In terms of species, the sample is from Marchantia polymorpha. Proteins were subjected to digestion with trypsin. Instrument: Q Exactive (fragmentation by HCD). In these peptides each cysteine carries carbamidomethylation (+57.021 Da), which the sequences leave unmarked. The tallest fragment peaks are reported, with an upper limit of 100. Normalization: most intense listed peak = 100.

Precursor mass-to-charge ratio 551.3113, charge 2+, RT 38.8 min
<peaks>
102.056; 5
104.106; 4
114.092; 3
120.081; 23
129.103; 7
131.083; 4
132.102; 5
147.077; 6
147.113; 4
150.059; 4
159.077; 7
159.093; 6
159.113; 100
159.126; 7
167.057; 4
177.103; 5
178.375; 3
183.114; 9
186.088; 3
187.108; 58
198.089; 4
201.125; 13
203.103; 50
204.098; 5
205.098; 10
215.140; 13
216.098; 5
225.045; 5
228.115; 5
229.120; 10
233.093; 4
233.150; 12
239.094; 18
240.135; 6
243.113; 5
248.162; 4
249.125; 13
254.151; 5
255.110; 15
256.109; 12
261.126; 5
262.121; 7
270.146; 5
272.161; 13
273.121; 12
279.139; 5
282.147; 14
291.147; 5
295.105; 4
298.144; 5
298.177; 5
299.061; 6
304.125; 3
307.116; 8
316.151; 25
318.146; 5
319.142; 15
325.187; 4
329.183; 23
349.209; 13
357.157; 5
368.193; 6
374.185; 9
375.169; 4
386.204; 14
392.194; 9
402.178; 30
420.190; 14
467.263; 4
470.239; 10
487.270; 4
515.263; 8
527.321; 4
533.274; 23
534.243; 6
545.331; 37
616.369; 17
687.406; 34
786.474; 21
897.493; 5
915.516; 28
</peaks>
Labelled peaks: 102.056 -> imm. E; 129.103 -> y1-H2O; 147.113 -> y1; 159.113 -> a2; 187.108 -> b2; 240.135 -> internal-AAP; 248.162 -> y2; 298.144 -> b3-H2O; 298.177 -> internal-PVT; 316.151 -> b3; 349.209 -> y3; 527.321 -> y5-H2O; 545.331 -> y5; 616.369 -> y6; 687.406 -> y7; 786.474 -> y8; 915.516 -> y9
Ranked matches:
* SVEVAAPVTTK | 0.99
Modified residues: none
Formula: C48H84N12O17
Precursor error: +0.3 ppm
Matched intensity: 39%
Bonds covered: 8 of 10